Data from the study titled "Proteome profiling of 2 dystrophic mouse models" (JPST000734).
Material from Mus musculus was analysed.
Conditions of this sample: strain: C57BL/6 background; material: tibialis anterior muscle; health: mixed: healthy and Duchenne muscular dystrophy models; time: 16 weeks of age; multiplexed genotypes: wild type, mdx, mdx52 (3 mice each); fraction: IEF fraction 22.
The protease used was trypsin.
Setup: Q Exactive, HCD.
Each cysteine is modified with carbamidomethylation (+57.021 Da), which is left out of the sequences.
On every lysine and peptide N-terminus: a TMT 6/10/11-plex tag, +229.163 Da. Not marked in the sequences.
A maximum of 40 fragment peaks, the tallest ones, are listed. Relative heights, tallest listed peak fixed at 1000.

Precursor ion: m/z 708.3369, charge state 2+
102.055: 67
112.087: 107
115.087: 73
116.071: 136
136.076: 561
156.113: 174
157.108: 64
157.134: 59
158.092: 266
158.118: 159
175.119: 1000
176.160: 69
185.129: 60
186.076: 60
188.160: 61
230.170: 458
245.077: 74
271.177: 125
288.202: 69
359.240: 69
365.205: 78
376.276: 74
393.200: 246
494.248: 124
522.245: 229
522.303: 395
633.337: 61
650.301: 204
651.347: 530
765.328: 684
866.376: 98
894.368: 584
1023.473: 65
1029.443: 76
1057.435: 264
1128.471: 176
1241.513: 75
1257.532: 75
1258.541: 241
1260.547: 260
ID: M(diox)EQDEYALR, 90%
Calculated mass: 1414.6601 Da | Matched intensity: 82% | Bonds covered: 8 of 8 | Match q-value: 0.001 | Protein: Trifunctional enzyme subunit beta, mitochondrial (Hadhb, Q99JY0) | Position in protein: 240-248 | Measured neutral mass: 1414.659 Da | Residues whose order the peaks leave open: none
Ions assigned:
m/z 175.119: y1
m/z 288.202: y2
m/z 359.240: y3
m/z 522.303: y4
m/z 651.347: y5
m/z 1023.473: y8
m/z 393.200: b1
m/z 522.245: b2
m/z 650.301: b3
m/z 765.328: b4
m/z 894.368: b5
m/z 1057.435: b6
m/z 1128.471: b7
m/z 157.108: y1-H2O
m/z 158.092: y1-NH3
m/z 271.177: y2-NH3
m/z 633.337: y5-H2O
m/z 365.205: a1
m/z 494.248: a2
m/z 866.376: a5
m/z 1029.443: a6
m/z 157.134: AL-CO internal
m/z 185.129: AL internal
m/z 245.077: DE internal
m/z 102.055: imm. E
m/z 112.087: imm. R-NH3
m/z 136.076: imm. Y
m/z 230.170: tag ion